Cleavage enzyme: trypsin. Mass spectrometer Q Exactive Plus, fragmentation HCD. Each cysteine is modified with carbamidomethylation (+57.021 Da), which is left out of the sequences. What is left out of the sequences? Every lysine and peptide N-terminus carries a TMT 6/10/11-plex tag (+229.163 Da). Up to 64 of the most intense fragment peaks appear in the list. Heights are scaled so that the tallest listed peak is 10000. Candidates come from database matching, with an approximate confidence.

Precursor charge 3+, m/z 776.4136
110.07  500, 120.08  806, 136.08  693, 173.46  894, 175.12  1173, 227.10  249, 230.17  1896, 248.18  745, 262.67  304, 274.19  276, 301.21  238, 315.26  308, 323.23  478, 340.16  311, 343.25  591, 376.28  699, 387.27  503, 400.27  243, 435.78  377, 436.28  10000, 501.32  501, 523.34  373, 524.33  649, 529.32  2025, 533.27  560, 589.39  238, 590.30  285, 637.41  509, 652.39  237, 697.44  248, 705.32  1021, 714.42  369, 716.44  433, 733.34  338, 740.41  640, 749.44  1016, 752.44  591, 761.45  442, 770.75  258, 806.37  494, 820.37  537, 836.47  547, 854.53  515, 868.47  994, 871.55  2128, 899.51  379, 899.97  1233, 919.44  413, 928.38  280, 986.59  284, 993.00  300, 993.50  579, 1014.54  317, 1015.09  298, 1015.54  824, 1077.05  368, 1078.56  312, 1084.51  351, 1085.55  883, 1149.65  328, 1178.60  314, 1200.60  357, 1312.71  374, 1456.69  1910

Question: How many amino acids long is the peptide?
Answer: The peptide is 15 residues long.

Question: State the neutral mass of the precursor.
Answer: By the relation M = (m/z − 1.00728) × 3, M is 2326.219 Da.

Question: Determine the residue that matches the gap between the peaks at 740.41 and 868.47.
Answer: Observed difference: 128.06. Matching residue: glutamine (Q). Residue mass: 128.06.

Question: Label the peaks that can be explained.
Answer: y5++ (436.28) | y5 (871.55) | b3 (529.32) | b10 (1456.69) | tag ion (230.17) | y12++ (899.97) | y1 (175.12) | b6 (868.47) | b7 (1015.54) | immonium F (120.08) | immonium Y (136.08) | b5 (740.41) | b1 (343.25) | y14++ 13C (993.50) | y5-NH3 (854.53) | a3 (501.32) | y3++ (323.23) | y8 (1312.71) | y7 (1149.65) | b8 (1178.60) | internal PNQ (340.16) | a1 (315.26) | y14++ (993.00) | y6 (986.59) | parent-NH3+++ (770.75) | internal EP (227.10) | internal PELK (697.44) | b2 (400.27)

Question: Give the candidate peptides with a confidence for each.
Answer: LGEPNQFYYDPELKR
Probability: 90%
Further peaks fit a co-eluting peptide: CDVESVNTDELSPEFK, 3+, precursor 776.39. Ions: y1 (376.28) | y2 (523.34) | y3 (652.39) | b4 (733.34) | y4 (749.44) | b5 (820.37) | y5 (836.47) | b6 (919.44)